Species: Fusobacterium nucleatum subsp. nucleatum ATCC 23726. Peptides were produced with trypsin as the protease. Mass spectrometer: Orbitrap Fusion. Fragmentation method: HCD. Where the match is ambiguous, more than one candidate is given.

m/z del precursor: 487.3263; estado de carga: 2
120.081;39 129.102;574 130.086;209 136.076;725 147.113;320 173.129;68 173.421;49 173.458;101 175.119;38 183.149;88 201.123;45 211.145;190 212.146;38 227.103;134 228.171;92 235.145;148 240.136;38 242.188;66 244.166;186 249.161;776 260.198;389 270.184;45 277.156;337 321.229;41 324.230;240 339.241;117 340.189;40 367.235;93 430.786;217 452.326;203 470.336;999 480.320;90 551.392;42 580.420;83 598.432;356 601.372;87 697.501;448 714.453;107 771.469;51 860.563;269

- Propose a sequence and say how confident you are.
  IYVKPILK (prob. 99%)

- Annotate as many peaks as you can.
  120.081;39 [?] 129.102;574 [y1-18] 130.086;209 [y1-17] 136.076;725 [imm Y] 147.113;320 [y1] 173.129;68 [?] 173.421;49 [?] 173.458;101 [?] 175.119;38 [?] 183.149;88 [internal PI-28] 201.123;45 [?] 211.145;190 [internal PI] 212.146;38 [?] 227.103;134 [?] 228.171;92 [internal VK] 235.145;148 [?] 240.136;38 [?] 242.188;66 [y2-18] 244.166;186 [?] 249.161;776 [a2] 260.198;389 [y2] 270.184;45 [?] 277.156;337 [b2] 321.229;41 [?] 324.230;240 [internal PIL] 339.241;117 [internal KPI] 340.189;40 [?] 367.235;93 [?] 430.786;217 [y7^2] 452.326;203 [y4-18] 470.336;999 [y4] 480.320;90 [?] 551.392;42 [?] 580.420;83 [?] 598.432;356 [y5] 601.372;87 [b5] 697.501;448 [y6] 714.453;107 [b6] 771.469;51 [?] 860.563;269 [y7]

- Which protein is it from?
  Phosphoribosylformylglycinamidine cyclo-ligase (purM, Q8REV3), residues 224 to 231.

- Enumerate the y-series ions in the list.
  y1, y2, y4, y5, y6 and y7.